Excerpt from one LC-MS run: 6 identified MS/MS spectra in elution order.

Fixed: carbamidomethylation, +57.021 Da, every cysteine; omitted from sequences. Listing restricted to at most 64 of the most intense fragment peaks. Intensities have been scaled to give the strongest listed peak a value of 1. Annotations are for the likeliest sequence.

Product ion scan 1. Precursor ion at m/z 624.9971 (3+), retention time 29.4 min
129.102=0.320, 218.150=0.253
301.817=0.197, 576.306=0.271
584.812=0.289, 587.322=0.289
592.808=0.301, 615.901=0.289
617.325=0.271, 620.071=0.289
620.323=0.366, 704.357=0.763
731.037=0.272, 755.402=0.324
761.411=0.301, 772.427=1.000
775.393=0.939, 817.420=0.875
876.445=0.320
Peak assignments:
218.150,y2
617.325,y6
704.357,y7
775.393,y8
876.445,y9
755.402,b6
129.102,y1-H2O
576.306,b9-H2O^2+
620.323,b10-NH3^2+
What it could be:
1) RIEELNK[GG]TASGNVEAK (90%)
Calculated monoisotopic mass: 1871.9701 Da; Bonds covered: 6 of 15; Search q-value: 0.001; Measured neutral mass: 1871.969 Da

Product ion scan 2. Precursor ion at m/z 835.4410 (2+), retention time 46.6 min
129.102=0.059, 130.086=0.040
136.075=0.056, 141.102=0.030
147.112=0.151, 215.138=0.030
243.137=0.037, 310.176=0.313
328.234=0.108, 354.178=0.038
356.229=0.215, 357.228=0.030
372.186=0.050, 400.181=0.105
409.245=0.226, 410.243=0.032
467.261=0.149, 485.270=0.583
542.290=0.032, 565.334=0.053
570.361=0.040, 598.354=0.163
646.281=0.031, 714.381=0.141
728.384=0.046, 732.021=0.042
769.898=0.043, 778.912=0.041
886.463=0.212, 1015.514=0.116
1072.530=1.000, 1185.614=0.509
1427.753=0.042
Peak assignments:
147.112,y1
310.176,y2
409.245,y3
565.334,y5
728.384,y6
886.463,y8
1015.514,y9
1072.530,y10
1185.614,y11
1427.753,y12
714.381,y12^2+
778.912,y13^2+
243.137,b2
485.270,b3
598.354,b4
129.102,y1-H2O
130.086,y1-NH3
769.898,y13-H2O^2+
467.261,b3-H2O
215.138,a2
570.361,a4
328.234,internal-K[GG]I-CO
354.178,internal-EK[GG]-H2O
356.229,internal-K[GG]I
372.186,internal-EK[GG]
542.290,internal-EK[GG]IG
136.075,Y immonium
What it could be:
1) IEK[GG]IGEGTYGVVYK (99%)
Calculated monoisotopic mass: 1668.8723 Da; Bonds covered: 11 of 13; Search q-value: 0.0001; Measured neutral mass: 1668.867 Da

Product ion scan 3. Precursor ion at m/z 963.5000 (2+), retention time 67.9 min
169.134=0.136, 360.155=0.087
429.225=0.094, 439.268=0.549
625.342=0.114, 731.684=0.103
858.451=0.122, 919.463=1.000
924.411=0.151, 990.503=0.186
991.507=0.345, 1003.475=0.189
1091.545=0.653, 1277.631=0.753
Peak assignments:
919.463,y8
990.503,y9
1091.545,y10
1277.631,y11
858.451,y14^2+
429.225,internal-K[GG]W
439.268,internal-PVK[GG]
What it could be:
1) [Gln->pyro-Glu]-QVPVK[GG]WTAPEALNYGR (90%)
Calculated monoisotopic mass: 1924.9795 Da; Bonds covered: 5 of 15; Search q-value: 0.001; Measured neutral mass: 1924.985 Da

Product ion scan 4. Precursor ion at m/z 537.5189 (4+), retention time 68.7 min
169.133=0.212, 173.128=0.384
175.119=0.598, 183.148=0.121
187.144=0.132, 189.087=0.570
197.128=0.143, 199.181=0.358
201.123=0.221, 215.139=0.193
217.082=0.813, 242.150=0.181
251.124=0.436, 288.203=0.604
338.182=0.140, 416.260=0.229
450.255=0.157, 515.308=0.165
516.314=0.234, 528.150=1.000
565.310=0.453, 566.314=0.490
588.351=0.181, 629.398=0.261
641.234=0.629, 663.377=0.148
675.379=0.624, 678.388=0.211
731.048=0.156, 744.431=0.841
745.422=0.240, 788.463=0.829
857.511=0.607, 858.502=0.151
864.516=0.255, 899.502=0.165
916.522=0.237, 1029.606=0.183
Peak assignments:
588.351,y4
675.379,y5
788.463,y6
916.522,y7
1029.606,y8
515.308,y8^2+
528.150,b4
641.234,b5
201.123,y2-NH3
899.502,y7-NH3
450.255,y7-NH3^2+
663.377,y11-H2O^2+
What it could be:
1) DCHDIYNSLLQLSK[GG]QAK (90%)
Calculated monoisotopic mass: 2146.0477 Da; Bonds covered: 7 of 16; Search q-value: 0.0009; Measured neutral mass: 2146.046 Da

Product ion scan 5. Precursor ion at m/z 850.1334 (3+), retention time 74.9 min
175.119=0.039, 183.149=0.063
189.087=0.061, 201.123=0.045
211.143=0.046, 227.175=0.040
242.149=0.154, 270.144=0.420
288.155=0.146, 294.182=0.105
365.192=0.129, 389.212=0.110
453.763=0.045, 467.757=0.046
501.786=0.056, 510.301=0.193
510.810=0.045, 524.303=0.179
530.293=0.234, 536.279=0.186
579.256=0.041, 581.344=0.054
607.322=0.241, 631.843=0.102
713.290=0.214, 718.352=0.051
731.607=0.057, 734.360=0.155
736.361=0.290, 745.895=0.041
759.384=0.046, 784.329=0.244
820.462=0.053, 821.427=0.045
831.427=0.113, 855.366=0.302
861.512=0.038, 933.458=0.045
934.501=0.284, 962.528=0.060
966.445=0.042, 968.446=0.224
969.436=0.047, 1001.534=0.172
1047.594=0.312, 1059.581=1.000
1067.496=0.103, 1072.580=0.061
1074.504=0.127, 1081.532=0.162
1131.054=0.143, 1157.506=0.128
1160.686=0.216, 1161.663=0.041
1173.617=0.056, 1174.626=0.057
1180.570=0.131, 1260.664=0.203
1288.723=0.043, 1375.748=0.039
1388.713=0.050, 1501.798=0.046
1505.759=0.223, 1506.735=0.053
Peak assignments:
389.212,y4
536.279,y5
607.322,y6
736.361,y7
962.528,y9
1059.581,y10
530.293,y10^2+
1173.617,y11
1260.664,y12
1388.713,y13
1501.798,y14
365.192,b3
821.427,b6
934.501,b7
467.757,b7^2+
1047.594,b8
524.303,b8^2+
1160.686,b9
1288.723,b10
1375.748,b11
201.123,y2-NH3
718.352,y7-H2O
831.427,y8-H2O
183.149,internal-PL-CO
211.143,internal-PL
227.175,internal-II
242.149,internal-LQ
1174.626,y11 M+1
What it could be:
1) VQHVK[GG]DIILQSNPLLEAFGNAK (99%)
Calculated monoisotopic mass: 2547.3809 Da; Bonds covered: 13 of 21; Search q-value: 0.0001; Measured neutral mass: 2547.378 Da

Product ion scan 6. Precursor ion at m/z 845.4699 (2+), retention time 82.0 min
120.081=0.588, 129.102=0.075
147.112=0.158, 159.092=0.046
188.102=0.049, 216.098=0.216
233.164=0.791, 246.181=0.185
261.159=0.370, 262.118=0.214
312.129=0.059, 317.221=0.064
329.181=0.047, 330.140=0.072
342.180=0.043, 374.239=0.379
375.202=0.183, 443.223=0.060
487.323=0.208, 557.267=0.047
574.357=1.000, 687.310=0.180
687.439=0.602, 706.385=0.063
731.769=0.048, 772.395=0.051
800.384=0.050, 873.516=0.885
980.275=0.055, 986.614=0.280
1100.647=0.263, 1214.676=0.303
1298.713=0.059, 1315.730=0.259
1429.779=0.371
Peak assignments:
147.112,y1
246.181,y2
317.221,y3
374.239,y4
487.323,y5
574.357,y6
687.439,y7
873.516,y8
986.614,y9
1100.647,y10
1214.676,y11
1315.730,y12
1429.779,y13
261.159,b2
375.202,b3
129.102,y1-H2O
706.385,y13-H2O^2+
687.310,b6-NH3
800.384,b7-NH3
233.164,a2
188.102,internal-NT-CO
216.098,internal-NT
262.118,internal-FN
312.129,internal-NTN-H2O
329.181,internal-SLGA
330.140,internal-NTN
443.223,internal-TNNL
120.081,F immonium
159.092,W immonium
What it could be:
1) IFNTNNLWISLGAVK (99%)
Calculated monoisotopic mass: 1688.9250 Da; Bonds covered: 13 of 14; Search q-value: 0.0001; Measured neutral mass: 1688.925 Da

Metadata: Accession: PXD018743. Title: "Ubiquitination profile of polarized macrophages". The sample was sourced from Mus musculus. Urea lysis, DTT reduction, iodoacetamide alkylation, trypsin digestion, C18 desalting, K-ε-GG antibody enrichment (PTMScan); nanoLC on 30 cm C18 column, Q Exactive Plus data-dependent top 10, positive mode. Conditions of this sample: material: macrophages; treatment: vehicle (PBS); extract: K-ε-GG ubiquitin remnant peptide enrichment. Cleavage enzyme: trypsin. Fragmentation | HCD.